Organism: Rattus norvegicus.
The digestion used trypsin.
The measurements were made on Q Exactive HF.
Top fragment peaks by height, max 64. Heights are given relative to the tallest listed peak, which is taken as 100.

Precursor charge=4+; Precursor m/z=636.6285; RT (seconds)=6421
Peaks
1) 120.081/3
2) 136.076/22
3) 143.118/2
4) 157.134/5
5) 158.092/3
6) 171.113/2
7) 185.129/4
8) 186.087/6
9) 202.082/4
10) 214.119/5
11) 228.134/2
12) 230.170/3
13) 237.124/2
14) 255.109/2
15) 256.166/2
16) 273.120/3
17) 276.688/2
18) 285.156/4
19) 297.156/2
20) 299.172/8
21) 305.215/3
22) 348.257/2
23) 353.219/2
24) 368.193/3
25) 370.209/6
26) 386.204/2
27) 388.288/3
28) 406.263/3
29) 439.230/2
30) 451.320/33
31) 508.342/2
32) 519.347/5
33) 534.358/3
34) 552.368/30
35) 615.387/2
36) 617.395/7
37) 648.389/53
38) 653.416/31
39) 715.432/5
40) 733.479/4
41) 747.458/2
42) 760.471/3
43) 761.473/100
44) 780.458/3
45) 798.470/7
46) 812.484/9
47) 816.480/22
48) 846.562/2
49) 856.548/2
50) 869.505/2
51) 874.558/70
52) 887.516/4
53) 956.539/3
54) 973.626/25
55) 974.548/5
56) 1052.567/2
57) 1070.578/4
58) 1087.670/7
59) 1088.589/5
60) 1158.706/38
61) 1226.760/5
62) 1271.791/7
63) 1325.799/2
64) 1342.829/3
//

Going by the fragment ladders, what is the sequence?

Precursor at m/z 636.6285 and 4+, hence neutral mass 2542.485 Da.

Reading from the C-terminal end, the y series starts at water plus a proton (19.018):
y1 451.320: +432.302 = K(+304.21)
y2 552.368: +101.048 = T
y3 653.416: +101.048 = T
y4 816.480: +163.064 = Y
y5 887.516: +71.036 = A
y6 974.548: +87.032 = S
y7 1088.589: +114.041 = N
Remainder from the last y ion to MH+: 1454.90 = a gap (residues unknown)

b ladder (N-terminus first), start = proton (1.007):
b1 406.263: +405.256 = T with the terminal +304.21
b2 519.347: +113.084 = L/I
b3 648.389: +129.042 = E
b4 761.473: +113.084 = L/I
b5 874.558: +113.085 = L/I
b6 973.626: +99.068 = V
b7 1087.670: +114.044 = N
b8 1158.706: +71.036 = A
b9 1271.791: +113.085 = L/I
b10 1342.829: +71.038 = A

Across the two ladders, b 1342.829 to the complement of y 1088.589: 113.08 = L/I

Answer: the peptide is [+304.2071]-TLELLVNAIAINSAYTTK[+304.2071], with calculated mass 2542.487 Da. The steps do not tell L from I, so the letters chosen there are not shown by the ladders.

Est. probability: 99%
Fragment matches: 136.076 is imm(Y), 157.134 is AI-CO internal, 158.092 is NA-CO internal, 185.129 is AI internal, 186.087 is NA internal, 202.082 is NS internal, 214.119 is VN internal, 228.134 is IN internal, 255.109 is NSA-H2O internal, 256.166 is AIA internal, 273.120 is NSA internal, 276.688 is y2++, 285.156 is VNA internal, 299.172 is NAI internal, 305.215 is tag ion, 370.209 is NAIA internal, 386.204 is AINS internal, 406.263 is b1, 451.320 is y1, 519.347 is b2, 534.358 is y2-H2O, 552.368 is y2, 648.389 is b3, 653.416 is y3, 733.479 is a4, 761.473 is b4, 798.470 is y4-H2O, 816.480 is y4, 846.562 is a5, 856.548 is b5-H2O, 869.505 is y5-H2O, 874.558 is b5, 887.516 is y5, 956.539 is y6-H2O, 973.626 is b6, 974.548 is y6, 1070.578 is y7-H2O, 1087.670 is b7, 1088.589 is y7, 1158.706 is b8, 1271.791 is b9, 1325.799 is b10-NH3, 1342.829 is b10